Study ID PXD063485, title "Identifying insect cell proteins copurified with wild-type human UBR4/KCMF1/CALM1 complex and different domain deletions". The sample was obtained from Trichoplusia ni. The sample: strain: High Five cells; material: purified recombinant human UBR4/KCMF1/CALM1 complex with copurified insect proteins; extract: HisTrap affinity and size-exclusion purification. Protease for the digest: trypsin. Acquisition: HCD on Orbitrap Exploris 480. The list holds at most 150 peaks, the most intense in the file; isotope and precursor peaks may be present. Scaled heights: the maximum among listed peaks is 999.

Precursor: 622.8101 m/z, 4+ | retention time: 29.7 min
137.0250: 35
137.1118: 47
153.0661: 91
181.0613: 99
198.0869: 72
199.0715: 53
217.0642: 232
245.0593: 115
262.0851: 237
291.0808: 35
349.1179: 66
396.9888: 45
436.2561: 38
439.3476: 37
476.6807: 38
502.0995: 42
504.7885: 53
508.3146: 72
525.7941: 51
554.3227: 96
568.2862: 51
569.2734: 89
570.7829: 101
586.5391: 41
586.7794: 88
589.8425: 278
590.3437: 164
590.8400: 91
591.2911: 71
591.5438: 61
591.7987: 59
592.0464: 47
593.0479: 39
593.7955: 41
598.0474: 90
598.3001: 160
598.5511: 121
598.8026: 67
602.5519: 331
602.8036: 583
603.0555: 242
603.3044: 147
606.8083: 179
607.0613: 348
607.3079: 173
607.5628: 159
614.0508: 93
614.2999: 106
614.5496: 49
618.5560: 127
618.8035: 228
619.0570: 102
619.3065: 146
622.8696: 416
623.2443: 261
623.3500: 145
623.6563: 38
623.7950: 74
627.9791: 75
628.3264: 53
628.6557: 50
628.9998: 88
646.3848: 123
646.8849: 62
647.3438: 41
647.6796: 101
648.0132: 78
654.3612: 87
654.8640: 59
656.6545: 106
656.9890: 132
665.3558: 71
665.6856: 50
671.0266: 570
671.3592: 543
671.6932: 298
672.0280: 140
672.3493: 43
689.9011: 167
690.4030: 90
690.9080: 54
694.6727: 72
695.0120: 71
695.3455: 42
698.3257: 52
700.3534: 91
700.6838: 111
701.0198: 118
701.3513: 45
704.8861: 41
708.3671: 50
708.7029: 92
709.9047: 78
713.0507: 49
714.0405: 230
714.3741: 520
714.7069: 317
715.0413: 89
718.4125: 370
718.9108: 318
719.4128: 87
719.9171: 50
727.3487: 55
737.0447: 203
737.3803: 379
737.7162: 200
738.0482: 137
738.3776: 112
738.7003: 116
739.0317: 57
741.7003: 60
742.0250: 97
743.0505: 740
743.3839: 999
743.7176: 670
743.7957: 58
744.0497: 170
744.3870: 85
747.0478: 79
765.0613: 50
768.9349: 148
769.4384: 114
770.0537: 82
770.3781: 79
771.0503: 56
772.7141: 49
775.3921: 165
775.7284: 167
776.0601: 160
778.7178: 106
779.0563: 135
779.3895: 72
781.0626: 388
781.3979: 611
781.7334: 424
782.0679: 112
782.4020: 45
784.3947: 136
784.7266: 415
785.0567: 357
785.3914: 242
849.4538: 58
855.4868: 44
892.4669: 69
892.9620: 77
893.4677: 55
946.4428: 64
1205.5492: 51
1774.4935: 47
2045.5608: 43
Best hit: M[Oxidation]NSEARSC[Carbamidomethyl]TGSLAVHPRSRDIK
Confidence: very strong
Calculated monoisotopic mass: 2487.2071 Da; Precursor mass error: +1.7 ppm; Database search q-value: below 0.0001; Protein's organism: Trichoplusia ni; Stretches of unproven order: S7-C8, P16-K22
Peak labels:
mz,ion
436.2561,y7^2+
504.7885,y8^2+
554.3227,y9^2+
589.8425,y10^2+
646.3848,y11^2+
689.9011,y12^2+
718.4125,y13^2+
768.9349,y14^2+
892.4669,y16^2+
647.3438,y17^3+
671.0266,y18^3+
714.0405,y19^3+
743.0505,y20^3+
781.0626,y21^3+
262.0851,b2
349.1179,b3
476.6807,b8^2+
198.0869,b2-64
245.0593,b2-17
606.8083,parent-64^4+
618.5560,parent-17^4+
590.3437,y10^2+ M+1
590.8400,y10^2+ M+2
607.0613,parent-64^4+ M+1
607.3079,parent-64^4+ M+2
607.5628,parent-64^4+ M+3
618.8035,parent-17^4+ M+1
619.0570,parent-17^4+ M+2
619.3065,parent-17^4+ M+3
646.8849,y11^2+ M+1
671.3592,y18^3+ M+1
671.6932,y18^3+ M+2
672.0280,y18^3+ M+3
690.4030,y12^2+ M+1
690.9080,y12^2+ M+2
714.3741,y19^3+ M+1
714.7069,y19^3+ M+2
715.0413,y19^3+ M+3
718.9108,y13^2+ M+1
719.4128,y13^2+ M+2
719.9171,y13^2+ M+3
743.3839,y20^3+ M+1
743.7176,y20^3+ M+2
744.0497,y20^3+ M+3
769.4384,y14^2+ M+1
781.3979,y21^3+ M+1
781.7334,y21^3+ M+2
782.0679,y21^3+ M+3
892.9620,y16^2+ M+1
893.4677,y16^2+ M+2